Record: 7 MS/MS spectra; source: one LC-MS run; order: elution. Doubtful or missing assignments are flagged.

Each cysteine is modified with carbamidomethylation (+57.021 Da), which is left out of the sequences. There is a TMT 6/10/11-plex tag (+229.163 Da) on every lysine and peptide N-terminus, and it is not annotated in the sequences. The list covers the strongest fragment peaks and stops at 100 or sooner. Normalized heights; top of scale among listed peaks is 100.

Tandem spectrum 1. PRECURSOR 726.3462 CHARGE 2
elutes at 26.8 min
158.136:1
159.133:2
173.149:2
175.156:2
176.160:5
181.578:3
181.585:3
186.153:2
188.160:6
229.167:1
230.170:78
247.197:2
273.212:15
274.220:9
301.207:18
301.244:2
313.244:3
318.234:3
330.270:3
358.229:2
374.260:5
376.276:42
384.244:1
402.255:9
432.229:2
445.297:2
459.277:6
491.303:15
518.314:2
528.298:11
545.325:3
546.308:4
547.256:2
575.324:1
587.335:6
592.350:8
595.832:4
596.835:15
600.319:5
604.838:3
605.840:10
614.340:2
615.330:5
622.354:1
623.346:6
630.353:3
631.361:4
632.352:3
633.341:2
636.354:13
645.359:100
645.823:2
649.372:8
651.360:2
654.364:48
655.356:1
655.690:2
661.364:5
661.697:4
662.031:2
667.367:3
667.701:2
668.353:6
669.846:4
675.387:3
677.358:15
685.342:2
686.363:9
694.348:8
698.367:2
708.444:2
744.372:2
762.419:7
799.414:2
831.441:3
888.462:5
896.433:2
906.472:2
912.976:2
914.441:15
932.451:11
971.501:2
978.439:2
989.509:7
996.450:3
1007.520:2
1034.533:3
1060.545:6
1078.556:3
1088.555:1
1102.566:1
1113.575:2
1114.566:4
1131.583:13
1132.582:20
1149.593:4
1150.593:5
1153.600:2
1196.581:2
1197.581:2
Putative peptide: ATGSS[+79.9663]M[+15.9949]TDK
Chance of being right: 80%
Alternative assignments: ATGS[+79.9663]SM[+15.9949]TDK [15%]
Source protein: Major facilitator superfamily-related transporter, putative (PF3D7_0914700, Q8I305)
Peak labels for the leading candidate: 376.276 = y(1), 491.303 = y(2), 592.350 = y(3), 301.207 = b(1), 402.255 = b(2), 459.277 = b(3), 546.308 = b(4), 575.324 = y(3)-NH3, 675.387 = y(4)-CH4SO, 384.244 = b(2)-H2O, 528.298 = b(4)-H2O, 615.330 = b(5)-H3PO4, 978.439 = b(8)-H3PO4, 273.212 = a(1), 374.260 = a(2), 518.314 = a(4), 677.358 = precursor-H3PO4++, 694.348 = precursor-CH4SO++, 230.170 = tag ion

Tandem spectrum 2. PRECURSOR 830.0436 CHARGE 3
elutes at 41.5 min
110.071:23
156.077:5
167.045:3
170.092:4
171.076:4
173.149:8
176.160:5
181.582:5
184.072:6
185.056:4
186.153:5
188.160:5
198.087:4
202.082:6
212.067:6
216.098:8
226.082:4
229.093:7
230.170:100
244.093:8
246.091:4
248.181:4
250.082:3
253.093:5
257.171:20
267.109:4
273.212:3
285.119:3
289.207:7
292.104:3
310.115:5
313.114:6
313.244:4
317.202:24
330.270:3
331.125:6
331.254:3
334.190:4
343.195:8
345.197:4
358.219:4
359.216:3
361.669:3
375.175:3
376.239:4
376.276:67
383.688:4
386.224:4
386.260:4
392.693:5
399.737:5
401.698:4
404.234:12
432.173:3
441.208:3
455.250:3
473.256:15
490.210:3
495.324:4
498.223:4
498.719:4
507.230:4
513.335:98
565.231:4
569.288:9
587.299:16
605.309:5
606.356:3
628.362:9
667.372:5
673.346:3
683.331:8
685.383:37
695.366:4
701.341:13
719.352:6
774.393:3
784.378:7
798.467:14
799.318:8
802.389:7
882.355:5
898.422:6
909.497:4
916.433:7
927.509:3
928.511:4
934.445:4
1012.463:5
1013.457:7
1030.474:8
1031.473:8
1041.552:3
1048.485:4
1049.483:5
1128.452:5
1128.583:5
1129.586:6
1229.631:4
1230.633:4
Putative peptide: SSS[+79.9663]NNTNNMTSNEIGDHK
Chance of being right: 85%
Alternative assignments: SSSNNT[+79.9663]NNMTSNEIGDHK [10%]
Calculated monoisotopic mass: 2487.1103 Da; Mass error: -0.5 ppm; Intensity explained: 75%; Source protein: Nucleoside transporter 2 (PF3D7_0824400, Q8IB78)
Peak labels for the leading candidate: 376.276 = y(1), 513.335 = y(2), 257.171 = y(2)++, 628.362 = y(3), 685.383 = y(4), 343.195 = y(4)++, 798.467 = y(5), 399.737 = y(5)++, 927.509 = y(6), 1041.552 = y(7), 1128.583 = y(8), 1229.631 = y(9), 317.202 = b(1), 404.234 = b(2), 799.318 = b(5), 1128.452 = b(8), 495.324 = y(2)-H2O, 667.372 = y(4)-H2O, 334.190 = y(4)-H2O++, 909.497 = y(6)-H2O, 455.250 = y(6)-H2O++, 386.224 = b(2)-H2O, 473.256 = b(3)-H3PO4, 587.299 = b(4)-H3PO4, 701.341 = b(5)-H3PO4, 802.389 = b(6)-H3PO4, 882.355 = b(6)-H2O, 916.433 = b(7)-H3PO4, 1030.474 = b(8)-H3PO4, 289.207 = a(1), 376.239 = a(2), 184.072 = internal SN-H2O, 198.087 = internal NT-H2O, 202.082 = internal SN, 216.098 = internal NT, 226.082 = internal NE-H2O, 229.093 = internal NN, 244.093 = internal NE, 246.091 = internal NM, 253.093 = internal DH, 310.115 = internal GDH, 313.114 = internal SNE-H2O, 331.125 = internal SNE, 432.173 = internal TSNE, 110.071 = immonium H, 230.170 = tag ion, 928.511 = y(6) iso1, 1031.473 = b(8)-H3PO4 iso1, 1129.586 = y(8) iso1, 1230.633 = y(9) iso1

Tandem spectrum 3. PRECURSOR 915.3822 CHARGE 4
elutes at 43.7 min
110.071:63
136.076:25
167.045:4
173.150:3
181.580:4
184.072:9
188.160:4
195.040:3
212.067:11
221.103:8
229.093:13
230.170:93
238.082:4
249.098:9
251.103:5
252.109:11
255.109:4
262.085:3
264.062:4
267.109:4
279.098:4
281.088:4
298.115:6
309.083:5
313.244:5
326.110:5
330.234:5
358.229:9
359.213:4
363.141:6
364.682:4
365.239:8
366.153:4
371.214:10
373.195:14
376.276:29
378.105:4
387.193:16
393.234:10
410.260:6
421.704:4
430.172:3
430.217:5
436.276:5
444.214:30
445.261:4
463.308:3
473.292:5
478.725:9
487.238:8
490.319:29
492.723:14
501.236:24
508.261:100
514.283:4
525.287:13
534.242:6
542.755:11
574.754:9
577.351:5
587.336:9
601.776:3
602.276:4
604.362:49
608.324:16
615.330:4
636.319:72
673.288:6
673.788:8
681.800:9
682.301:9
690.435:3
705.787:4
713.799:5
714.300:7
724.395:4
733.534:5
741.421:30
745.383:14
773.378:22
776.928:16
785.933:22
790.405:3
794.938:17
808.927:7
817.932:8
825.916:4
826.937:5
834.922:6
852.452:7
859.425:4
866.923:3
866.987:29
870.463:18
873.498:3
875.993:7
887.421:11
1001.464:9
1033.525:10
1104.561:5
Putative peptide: YDQHNNM[+15.9949]YDYNNNNNNS[+79.9663]NAYEHNNK
Chance of being right: 45%
Alternative assignments: YDQHNNM[+15.9949]YDY[+79.9663]NNNNNNSNAYEHNNK [45%]
Source protein: Pre-mRNA-splicing regulator, putative (PF3D7_1230800, Q8I5B2)
Peak labels for the leading candidate: 376.276 = y(1), 490.319 = y(2), 604.362 = y(3), 741.421 = y(4), 371.214 = y(4)++, 870.463 = y(5), 1033.525 = y(6), 1104.561 = y(7), 393.234 = b(1), 508.261 = b(2), 636.319 = b(3), 773.378 = b(4), 387.193 = b(4)++, 887.421 = b(5), 444.214 = b(5)++, 1001.464 = b(6), 501.236 = b(6)++, 574.754 = b(7)++, 713.799 = b(9)++, 473.292 = y(2)-NH3, 587.336 = y(3)-NH3, 724.395 = y(4)-NH3, 852.452 = y(5)-H2O, 492.723 = b(6)-NH3++, 365.239 = a(1), 608.324 = a(3), 745.383 = a(4), 859.425 = a(5), 229.093 = internal NN, 249.098 = internal EH-H2O, 251.103 = internal YD-CO, 252.109 = internal HN, 262.085 = internal NM[+15.9949], 267.109 = internal EH, 279.098 = internal YD, 366.153 = internal HNN, 430.172 = internal YEH, 110.071 = immonium H, 136.076 = immonium Y, 230.170 = tag ion, 714.300 = b(9)++ iso1

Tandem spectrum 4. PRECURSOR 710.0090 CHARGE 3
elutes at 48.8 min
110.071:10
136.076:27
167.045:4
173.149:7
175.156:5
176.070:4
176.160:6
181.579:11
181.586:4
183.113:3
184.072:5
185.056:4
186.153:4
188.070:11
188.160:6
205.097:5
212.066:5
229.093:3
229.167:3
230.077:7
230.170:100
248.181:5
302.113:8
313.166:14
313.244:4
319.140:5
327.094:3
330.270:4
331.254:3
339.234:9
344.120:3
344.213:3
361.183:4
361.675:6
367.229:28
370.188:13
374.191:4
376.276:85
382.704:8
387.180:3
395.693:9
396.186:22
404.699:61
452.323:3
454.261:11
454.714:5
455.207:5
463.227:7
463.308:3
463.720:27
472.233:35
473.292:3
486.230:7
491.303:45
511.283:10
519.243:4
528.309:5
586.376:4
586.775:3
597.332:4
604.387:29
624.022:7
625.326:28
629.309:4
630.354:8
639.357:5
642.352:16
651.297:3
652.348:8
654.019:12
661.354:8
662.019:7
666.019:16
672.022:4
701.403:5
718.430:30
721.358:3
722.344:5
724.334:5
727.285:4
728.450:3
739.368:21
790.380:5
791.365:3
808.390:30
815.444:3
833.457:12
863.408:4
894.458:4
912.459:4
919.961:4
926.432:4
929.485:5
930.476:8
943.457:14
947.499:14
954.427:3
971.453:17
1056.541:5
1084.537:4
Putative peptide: HSGNNS[+79.9663]YINNNLDK
Chance of being right: 99%
Calculated monoisotopic mass: 2127.0152 Da; Mass error: -4.7 ppm; Intensity explained: 57%; Source protein: Major facilitator superfamily-related transporter, putative (PF3D7_0614300, C6KSY4)
Peak labels: 376.276 = y(1), 491.303 = y(2), 604.387 = y(3), 718.430 = y(4), 367.229 = b(1), 454.261 = b(2), 511.283 = b(3), 625.326 = b(4), 313.166 = b(4)++, 739.368 = b(5), 370.188 = b(5)++, 473.292 = y(2)-H2O, 586.376 = y(3)-H2O, 701.403 = y(4)-NH3, 815.444 = y(5)-NH3, 929.485 = y(6)-NH3, 721.358 = b(5)-H2O, 722.344 = b(5)-NH3, 361.183 = b(5)-H2O++, 361.675 = b(5)-NH3++, 808.390 = b(6)-H3PO4, 404.699 = b(6)-H3PO4++, 971.453 = b(7)-H3PO4, 486.230 = b(7)-H3PO4++, 1084.537 = b(8)-H3PO4, 339.234 = a(1), 597.332 = a(4), 229.093 = internal NN, 110.071 = immonium H, 136.076 = immonium Y, 230.170 = tag ion

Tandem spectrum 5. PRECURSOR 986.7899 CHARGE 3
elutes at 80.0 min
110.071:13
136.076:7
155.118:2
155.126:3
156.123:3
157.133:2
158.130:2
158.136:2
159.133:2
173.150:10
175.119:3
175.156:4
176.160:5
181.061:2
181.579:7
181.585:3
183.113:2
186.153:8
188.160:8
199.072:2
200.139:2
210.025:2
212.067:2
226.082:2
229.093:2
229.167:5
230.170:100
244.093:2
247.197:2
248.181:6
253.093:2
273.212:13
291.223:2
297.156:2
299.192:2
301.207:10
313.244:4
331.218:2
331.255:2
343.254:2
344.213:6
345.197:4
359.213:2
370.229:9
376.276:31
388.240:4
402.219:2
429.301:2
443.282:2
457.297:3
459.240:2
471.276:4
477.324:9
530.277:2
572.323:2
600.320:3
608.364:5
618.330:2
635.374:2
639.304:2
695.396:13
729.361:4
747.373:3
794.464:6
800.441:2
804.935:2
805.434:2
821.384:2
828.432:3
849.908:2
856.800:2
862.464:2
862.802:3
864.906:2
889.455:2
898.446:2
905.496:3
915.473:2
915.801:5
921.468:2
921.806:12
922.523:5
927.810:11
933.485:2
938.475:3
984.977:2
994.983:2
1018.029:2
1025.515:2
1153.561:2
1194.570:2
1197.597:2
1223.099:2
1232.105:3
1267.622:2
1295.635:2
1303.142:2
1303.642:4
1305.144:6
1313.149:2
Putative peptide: ASTEEVS[+79.9663]QERS[+79.9663]ENSIQVSMTK
Chance of being right: 30%
Alternative assignments: ASTEEVSQERS[+79.9663]ENS[+79.9663]IQVSMTK [30%]; ASTEEVS[+79.9663]QERSENS[+79.9663]IQVSMTK [25%]
Source protein: Endonuclease ALBA3 (ALBA3, Q8IJX8)
Peak labels for the leading candidate: 376.276 = y(1), 477.324 = y(2), 608.364 = y(3), 695.396 = y(4), 794.464 = y(5), 922.523 = y(6), 301.207 = b(1), 388.240 = b(2), 618.330 = b(4), 747.373 = b(5), 905.496 = y(6)-NH3, 370.229 = b(2)-H2O, 471.276 = b(3)-H2O, 600.320 = b(4)-H2O, 729.361 = b(5)-H2O, 828.432 = b(6)-H2O, 273.212 = a(1), 230.170 = tag ion

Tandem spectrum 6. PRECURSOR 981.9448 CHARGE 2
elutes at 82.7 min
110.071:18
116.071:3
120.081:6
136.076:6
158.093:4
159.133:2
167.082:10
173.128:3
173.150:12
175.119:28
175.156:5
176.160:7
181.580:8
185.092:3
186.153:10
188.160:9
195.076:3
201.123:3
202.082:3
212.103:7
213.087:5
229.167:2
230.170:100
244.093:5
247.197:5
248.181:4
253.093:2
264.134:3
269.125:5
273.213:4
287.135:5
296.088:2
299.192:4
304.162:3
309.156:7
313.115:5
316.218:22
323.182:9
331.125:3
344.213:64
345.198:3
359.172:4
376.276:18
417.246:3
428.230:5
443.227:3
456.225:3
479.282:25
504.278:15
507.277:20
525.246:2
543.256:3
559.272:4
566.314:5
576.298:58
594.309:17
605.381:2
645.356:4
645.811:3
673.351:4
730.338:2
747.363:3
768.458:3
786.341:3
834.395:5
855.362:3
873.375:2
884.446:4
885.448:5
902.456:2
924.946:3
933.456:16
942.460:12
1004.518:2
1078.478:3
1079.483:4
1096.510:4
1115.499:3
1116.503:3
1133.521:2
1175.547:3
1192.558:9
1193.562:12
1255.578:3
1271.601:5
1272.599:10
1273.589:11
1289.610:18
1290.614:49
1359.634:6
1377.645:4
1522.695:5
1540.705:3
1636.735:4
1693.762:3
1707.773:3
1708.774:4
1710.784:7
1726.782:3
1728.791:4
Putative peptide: NYS[+79.9663]PPNFSNESIER
Chance of being right: 99%
Calculated monoisotopic mass: 1961.8723 Da; Mass error: +1.4 ppm; Intensity explained: 53%; Source protein: RNA-binding protein, putative (PF3D7_1004400, Q8IJZ3)
Peak labels: 175.119 = y(1), 304.162 = y(2), 417.246 = y(3), 504.278 = y(4), 747.363 = y(6), 834.395 = y(7), 1192.558 = y(10), 1289.610 = y(11), 344.213 = b(1), 507.277 = b(2), 158.093 = y(1)-NH3, 287.135 = y(2)-NH3, 730.338 = y(6)-NH3, 1078.478 = y(9)-NH3, 1271.601 = y(11)-H2O, 576.298 = b(3)-H3PO4, 673.351 = b(4)-H3PO4, 884.446 = b(6)-H3PO4, 316.218 = a(1), 479.282 = a(2), 309.156 = internal PPN, 313.115 = internal SNE-H2O, 331.125 = internal SNE, 359.172 = internal PNF, 456.225 = internal PPNF, 543.256 = internal PPNFS, 120.081 = immonium F, 136.076 = immonium Y, 230.170 = tag ion, 885.448 = b(6)-H3PO4 iso1, 1193.562 = y(10) iso1

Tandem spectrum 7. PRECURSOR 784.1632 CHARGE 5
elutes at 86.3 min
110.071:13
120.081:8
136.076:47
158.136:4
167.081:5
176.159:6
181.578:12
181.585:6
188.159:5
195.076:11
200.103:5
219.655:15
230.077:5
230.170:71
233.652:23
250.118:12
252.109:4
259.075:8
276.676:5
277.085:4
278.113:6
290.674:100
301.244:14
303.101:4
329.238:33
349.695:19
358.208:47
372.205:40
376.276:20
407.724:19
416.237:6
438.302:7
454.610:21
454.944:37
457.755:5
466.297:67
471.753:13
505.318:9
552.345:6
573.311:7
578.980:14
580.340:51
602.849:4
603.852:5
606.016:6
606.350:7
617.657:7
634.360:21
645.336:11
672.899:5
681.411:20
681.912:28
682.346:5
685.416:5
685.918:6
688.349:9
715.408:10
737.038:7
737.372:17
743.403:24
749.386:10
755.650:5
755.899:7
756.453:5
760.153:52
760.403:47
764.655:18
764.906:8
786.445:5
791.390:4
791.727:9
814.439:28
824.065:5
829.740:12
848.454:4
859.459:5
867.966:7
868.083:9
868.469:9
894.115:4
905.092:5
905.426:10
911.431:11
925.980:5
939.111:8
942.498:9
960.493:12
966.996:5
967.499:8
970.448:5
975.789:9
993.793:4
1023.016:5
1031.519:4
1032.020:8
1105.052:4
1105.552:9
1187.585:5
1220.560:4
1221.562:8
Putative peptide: VHNYAQM[+15.9949]EDNYFET[+79.9663]DEEDKRVDEEK
Chance of being right: 95%
Calculated monoisotopic mass: 3915.7755 Da; Mass error: +1.1 ppm; Intensity explained: 60%; Source protein: Chromodomain-helicase-DNA-binding protein 1 homolog, putative (PF3D7_1023900, Q8IJG6)
Peak labels: 376.276 = y(1), 505.318 = y(2), 634.360 = y(3), 749.386 = y(4), 848.454 = y(5), 681.411 = y(7)++, 454.610 = y(7)+++, 867.966 = y(10)++, 578.980 = y(10)+++, 329.238 = b(1), 466.297 = b(2), 233.652 = b(2)++, 580.340 = b(3), 290.674 = b(3)++, 743.403 = b(4), 372.205 = b(4)++, 814.439 = b(5), 407.724 = b(5)++, 942.498 = b(6), 471.753 = b(6)++, 672.899 = y(7)-NH3++, 859.459 = y(10)-NH3++, 966.996 = y(12)-H3PO4++, 1031.519 = y(13)-H3PO4++, 1105.052 = y(14)-H3PO4++, 301.244 = a(1), 438.302 = a(2), 552.345 = a(3), 715.408 = a(4), 786.445 = a(5), 200.103 = internal AQ, 230.077 = internal DN, 250.118 = internal NY-CO, 252.109 = internal HN, 259.075 = internal M[+15.9949]E-H2O, 277.085 = internal M[+15.9949]E, 278.113 = internal NY, 110.071 = immonium H, 120.081 = immonium F, 136.076 = immonium Y, 230.170 = tag ion, 681.912 = y(7)++ iso1, 868.469 = y(10)++ iso1, 967.499 = y(12)-H3PO4++ iso1, 1032.020 = y(13)-H3PO4++ iso1, 1105.552 = y(14)-H3PO4++ iso1

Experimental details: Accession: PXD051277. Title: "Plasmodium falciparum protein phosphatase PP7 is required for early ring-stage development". The sample was taken from Plasmodium falciparum 3D7. The sample: strain: 3D7 DiCre PP7-HA:loxP; material: schizonts (saponin-lysed parasite pellet); medium: RPMI 1640 with Albumax II in human erythrocytes; extract: SMOAC phosphopeptide enrichment, basic reversed-phase fractionation; tmt channels: vehicle (DMSO) vs rapamycin-induced PP7 disruption, 5 each; fraction: fraction 4. The digesting enzyme was trypsin. Instrument and fragmentation method: Orbitrap Eclipse, HCD.